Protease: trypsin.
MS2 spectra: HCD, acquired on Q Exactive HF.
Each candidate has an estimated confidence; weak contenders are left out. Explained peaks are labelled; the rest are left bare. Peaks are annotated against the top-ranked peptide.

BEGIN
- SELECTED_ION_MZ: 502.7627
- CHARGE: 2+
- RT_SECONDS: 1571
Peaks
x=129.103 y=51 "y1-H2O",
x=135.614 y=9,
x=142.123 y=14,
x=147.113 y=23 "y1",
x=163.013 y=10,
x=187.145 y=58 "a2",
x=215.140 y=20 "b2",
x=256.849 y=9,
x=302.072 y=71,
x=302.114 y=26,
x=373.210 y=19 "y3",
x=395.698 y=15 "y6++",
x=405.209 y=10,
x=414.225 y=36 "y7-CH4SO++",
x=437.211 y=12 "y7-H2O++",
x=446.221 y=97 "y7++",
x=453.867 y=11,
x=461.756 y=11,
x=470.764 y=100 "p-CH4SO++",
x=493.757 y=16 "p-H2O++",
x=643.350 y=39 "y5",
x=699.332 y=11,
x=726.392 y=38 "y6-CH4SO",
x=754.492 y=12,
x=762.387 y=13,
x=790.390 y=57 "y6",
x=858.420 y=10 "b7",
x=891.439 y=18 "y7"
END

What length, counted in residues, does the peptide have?
8 residues.

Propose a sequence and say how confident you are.
LTM(+15.99)NRPEK
Probability: 99%

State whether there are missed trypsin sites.
No missed sites.

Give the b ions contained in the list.
b2 and b7.